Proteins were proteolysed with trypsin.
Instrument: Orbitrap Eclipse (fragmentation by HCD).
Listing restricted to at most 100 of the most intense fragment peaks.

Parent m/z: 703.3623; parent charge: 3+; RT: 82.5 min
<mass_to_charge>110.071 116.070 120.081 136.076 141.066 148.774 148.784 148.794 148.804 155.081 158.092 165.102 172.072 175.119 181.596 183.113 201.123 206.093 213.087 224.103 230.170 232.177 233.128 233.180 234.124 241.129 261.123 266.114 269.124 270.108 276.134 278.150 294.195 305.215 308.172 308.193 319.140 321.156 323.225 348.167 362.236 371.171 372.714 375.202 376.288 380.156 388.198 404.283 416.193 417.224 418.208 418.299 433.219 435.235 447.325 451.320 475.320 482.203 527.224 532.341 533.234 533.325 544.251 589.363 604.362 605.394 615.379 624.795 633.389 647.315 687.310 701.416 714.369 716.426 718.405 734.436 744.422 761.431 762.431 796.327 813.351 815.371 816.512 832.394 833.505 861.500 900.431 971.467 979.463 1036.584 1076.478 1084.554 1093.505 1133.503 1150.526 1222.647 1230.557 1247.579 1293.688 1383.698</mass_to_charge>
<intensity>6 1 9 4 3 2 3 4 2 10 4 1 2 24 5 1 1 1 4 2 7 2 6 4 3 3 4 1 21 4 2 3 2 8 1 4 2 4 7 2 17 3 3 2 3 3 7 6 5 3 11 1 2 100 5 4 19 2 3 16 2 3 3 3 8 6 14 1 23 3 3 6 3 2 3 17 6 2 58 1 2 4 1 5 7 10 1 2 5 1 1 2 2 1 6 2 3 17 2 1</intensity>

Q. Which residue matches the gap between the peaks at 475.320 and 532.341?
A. Measured gap 57.021 versus residue mass 57.021: a match to glycine (G).

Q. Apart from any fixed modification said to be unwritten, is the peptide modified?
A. Modified: yes (a TMTpro tag on the N-terminus).

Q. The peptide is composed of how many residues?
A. It contains 17 residues.

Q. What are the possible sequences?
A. (+304.21)-GLGTEVPGNFQGPDPYR (confidence 99%)

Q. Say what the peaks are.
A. imm F (120.081) | imm Y (136.076) | int. PG (155.081) | y1-NH3 (158.092) | int. GN (172.072) | y1 (175.119) | int. PD (213.087) | int. PY-CO (233.128) | int. PY (261.123) | int. PGN (269.124) | int. GPD (270.108) | int. FQ (276.134) | whole tag (305.215) | int. GNF (319.140) | y2-NH3 (321.156) | b1 (362.236) | int. PGNF (416.193) | y3-H2O (417.224) | y3-NH3 (418.208) | y3 (435.235) | a2 (447.325) | b2 (475.320) | b3 (532.341) | y4-NH3 (533.234) | int. PGNFQ (544.251) | a4 (605.394) | b4-H2O (615.379) | b4 (633.389) | y5 (647.315) | y6-NH3 (687.310) | a5 (734.436) | b5-H2O (744.422) | b5 (762.431) | y7-NH3 (815.371) | y7 (832.394) | a6 (833.505) | b6 (861.500) | y8 (979.463) | y9-NH3 (1076.478) | y9 (1093.505) | y10-NH3 (1133.503) | y10 (1150.526) | y11-NH3 (1230.557) | y11 (1247.579)

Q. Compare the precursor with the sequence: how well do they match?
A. We calculate m/z 703.3626, so the error is -0.4 ppm.

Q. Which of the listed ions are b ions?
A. b1, b2, b3, b4, b5 and b6.

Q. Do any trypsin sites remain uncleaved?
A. Missed cleavages: none.

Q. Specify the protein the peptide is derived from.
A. Transmembrane protein 205 (Tmem205, Q91XE8), residues 125 to 141.